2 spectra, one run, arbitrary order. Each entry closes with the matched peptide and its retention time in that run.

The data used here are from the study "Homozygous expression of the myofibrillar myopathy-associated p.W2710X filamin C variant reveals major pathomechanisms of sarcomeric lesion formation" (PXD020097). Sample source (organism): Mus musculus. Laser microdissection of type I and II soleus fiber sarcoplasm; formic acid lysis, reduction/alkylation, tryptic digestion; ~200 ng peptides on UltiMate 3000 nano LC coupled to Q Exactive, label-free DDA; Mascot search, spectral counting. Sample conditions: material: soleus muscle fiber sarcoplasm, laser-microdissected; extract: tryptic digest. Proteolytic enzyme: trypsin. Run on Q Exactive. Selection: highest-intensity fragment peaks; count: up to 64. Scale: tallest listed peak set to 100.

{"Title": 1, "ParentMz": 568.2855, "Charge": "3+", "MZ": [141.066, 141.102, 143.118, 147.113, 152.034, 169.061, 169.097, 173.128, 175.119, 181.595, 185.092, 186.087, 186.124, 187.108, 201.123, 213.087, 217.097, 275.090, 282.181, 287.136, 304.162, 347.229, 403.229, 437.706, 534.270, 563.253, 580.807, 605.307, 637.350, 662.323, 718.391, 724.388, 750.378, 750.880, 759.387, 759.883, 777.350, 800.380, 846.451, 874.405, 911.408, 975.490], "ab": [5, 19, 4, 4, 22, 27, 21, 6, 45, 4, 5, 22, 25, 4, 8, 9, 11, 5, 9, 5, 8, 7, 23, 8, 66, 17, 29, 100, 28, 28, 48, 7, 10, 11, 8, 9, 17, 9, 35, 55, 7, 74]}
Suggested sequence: GQEDLK[Carbamidomethyl]EQLAMVER
Confidence: highly likely, 85%
Next best: n/a
Fragment matches:
y(1): 175.119
y(2): 304.162
y(3): 403.229
y(4): 534.270
y(5): 605.307
y(6): 718.391
y(7): 846.451
y(8): 975.490
y(9)^2: 580.807
y(10)^2: 637.350
y(12)^2: 759.387
b(2): 186.087
y(12)-H2O^2: 750.378
b(2)-NH3: 169.061
a(3): 287.136
y(12)-H2O^2 iso1: 750.880
y(12)^2 iso1: 759.883
Elution time: 51.5 minutes

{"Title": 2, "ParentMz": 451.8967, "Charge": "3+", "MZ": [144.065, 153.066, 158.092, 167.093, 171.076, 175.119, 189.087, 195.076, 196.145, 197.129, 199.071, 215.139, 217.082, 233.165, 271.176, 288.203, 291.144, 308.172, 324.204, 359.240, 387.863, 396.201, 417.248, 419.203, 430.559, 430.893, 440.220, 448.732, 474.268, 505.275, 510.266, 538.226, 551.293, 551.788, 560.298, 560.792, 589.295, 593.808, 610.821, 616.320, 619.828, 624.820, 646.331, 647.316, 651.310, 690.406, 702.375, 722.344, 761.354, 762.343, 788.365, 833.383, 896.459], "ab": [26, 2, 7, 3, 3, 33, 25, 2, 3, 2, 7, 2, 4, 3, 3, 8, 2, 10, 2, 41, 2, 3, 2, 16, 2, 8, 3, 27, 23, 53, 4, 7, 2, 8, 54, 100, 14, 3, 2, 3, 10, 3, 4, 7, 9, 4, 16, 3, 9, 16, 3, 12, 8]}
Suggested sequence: DTQLH[Carbamidomethyl]LDDALR
Confidence: highly likely, 90%
Next best: n/a
Fragment matches:
y(1): 175.119
y(2): 288.203
y(3): 359.240
y(4): 474.268
y(5): 589.295
y(6): 702.375
y(7): 896.459
y(7)^2: 448.732
y(8)^2: 505.275
y(10)^2: 619.828
b(2): 217.082
y(1)-NH3: 158.092
y(2)-NH3: 271.176
y(9)-H2O^2: 560.298
y(9)-NH3^2: 560.792
y(10)-H2O^2: 610.821
b(2)-H2O: 199.071
a(2): 189.087
int. LH[Carbamidomethyl]: 308.172
int. H[Carbamidomethyl]LDD: 538.226
Elution time: 50.6 minutes